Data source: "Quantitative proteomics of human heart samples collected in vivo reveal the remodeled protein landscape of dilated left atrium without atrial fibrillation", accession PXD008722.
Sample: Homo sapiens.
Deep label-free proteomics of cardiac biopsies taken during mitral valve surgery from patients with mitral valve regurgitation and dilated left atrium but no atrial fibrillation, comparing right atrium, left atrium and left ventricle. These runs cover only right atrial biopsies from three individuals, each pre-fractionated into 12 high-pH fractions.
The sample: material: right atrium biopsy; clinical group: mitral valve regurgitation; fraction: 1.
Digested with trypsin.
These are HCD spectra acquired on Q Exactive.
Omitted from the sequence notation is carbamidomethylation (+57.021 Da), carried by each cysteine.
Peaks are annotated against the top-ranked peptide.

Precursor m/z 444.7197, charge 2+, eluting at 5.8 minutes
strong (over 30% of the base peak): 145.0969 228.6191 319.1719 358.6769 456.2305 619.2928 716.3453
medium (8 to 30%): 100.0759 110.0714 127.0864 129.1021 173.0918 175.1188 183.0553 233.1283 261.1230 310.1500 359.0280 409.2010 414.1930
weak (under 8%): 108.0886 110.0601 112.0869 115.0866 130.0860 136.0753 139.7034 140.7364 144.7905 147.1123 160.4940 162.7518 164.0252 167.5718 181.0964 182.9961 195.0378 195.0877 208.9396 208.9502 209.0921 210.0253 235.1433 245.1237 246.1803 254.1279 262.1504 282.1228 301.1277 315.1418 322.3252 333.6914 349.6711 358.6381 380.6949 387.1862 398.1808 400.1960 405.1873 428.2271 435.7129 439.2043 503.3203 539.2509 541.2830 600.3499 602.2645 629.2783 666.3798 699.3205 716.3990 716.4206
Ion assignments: 175.1188: y(1) | 262.1504: y(2) | 319.1719: y(3) | 456.2305: y(4) | 228.6191: y(4)++ | 619.2928: y(5) | 310.1500: y(5)++ | 716.3453: y(6) | 358.6769: y(6)++ | 409.2010: y(7)++ | 173.0918: b(2) | 245.1237: y(2)-NH3 | 439.2043: y(4)-NH3 | 602.2645: y(5)-NH3 | 699.3205: y(6)-NH3 | 349.6711: y(6)-H2O++ | 400.1960: y(7)-H2O++ | 145.0969: a(2) | 435.7129: p-H2O++ | 195.0877: internal HG | 233.1283: internal PY-CO | 261.1230: internal PY | 301.1277: internal YH | 398.1808: internal PYH | 110.0714: immonium H | 112.0869: immonium R-NH3 | 136.0753: immonium Y
Candidate: ATPYHGSR (99%)
Mods: none
Theoretical neutral mass: 887.4250 Da
Matched intensity: 77%
Cleavages seen: 7 of 7
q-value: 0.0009
Protein match: NADH dehydrogenase (ubiquinone) complex I, assembly factor 6 (NDUFAF6, Q330K2)
Protein positions: 219-226
Measured neutral mass: 887.425 Da
Order not shown by the fragments: none